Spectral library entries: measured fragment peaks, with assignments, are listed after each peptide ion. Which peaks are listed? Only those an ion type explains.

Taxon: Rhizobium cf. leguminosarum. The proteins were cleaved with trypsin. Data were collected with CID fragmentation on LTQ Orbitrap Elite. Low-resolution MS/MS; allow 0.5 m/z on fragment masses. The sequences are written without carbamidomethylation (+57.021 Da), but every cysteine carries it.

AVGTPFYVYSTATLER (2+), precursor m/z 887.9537
[303.90, 46] y2, [310.97, 52] b4-H2O, [328.98, 124] b4,
[407.98, 39] b5-H2O, [417.00, 55] y3, [518.02, 150] y4,
[519.09, 32] y4 M+1, [555.09, 73] b6-H2O, [589.18, 98] y5,
[590.16, 29] y5 M+1, [690.17, 111] y6, [718.12, 137] b7-H2O,
[719.12, 83] b7-H2O M+1, [724.11, 729] y12 2+, [736.19, 90] b7,
[737.15, 31] b7 M+1, [774.11, 147] y13 2+, [777.26, 317] y7,
[778.27, 98] y7 M+1, [793.82, 198] y14-H2O 2+, [802.80, 66] y14 2+,
[817.20, 204] b8-H2O, [818.20, 109] b8-H2O M+1, [835.36, 98] b8,
[836.26, 47] b8 M+1, [878.95, 186] prec-H2O 2+, [940.34, 576] y8,
[941.28, 239] y8 M+1, [980.33, 136] b9-H2O, [981.35, 74] b9-H2O M+1,
[1039.33, 360] y9, [1040.30, 188] y9 M+1, [1085.31, 34] b10,
[1186.37, 34] b11, [1202.39, 222] y10, [1203.47, 119] y10 M+1,
[1257.42, 33] b12, [1258.43, 31] b12 M+1, [1340.42, 31] b13-H2O,
[1341.40, 30] b13-H2O M+1, [1349.48, 72] y11, [1350.63, 57] y11 M+1,
[1358.41, 35] b13, [1446.57, 1000] y12, [1447.56, 808] y12 M+1,
[1604.70, 37] y14
Assignment confidence: very strong

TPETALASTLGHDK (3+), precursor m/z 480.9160
[261.92, 74] y2, [327.99, 96] b3, [379.01, 211] y7 2+,
[414.70, 87] y8 2+, [447.30, 1000] y13 3+, [456.01, 538] y4,
[456.97, 165] y4 M+1, [471.46, 163] y9 2+, [557.27, 182] y11 2+,
[569.12, 193] y5, [570.11, 64] y5 M+1, [590.27, 103] b12 2+,
[595.29, 63] b6-H2O, [613.17, 262] b6, [614.16, 61] b6 M+1,
[621.82, 573] y12 2+, [647.98, 147] b13 2+, [670.27, 368] y6,
[684.21, 134] b7, [685.21, 59] b7 M+1, [753.27, 63] b8-H2O,
[757.34, 102] y7
Assignment confidence: very strong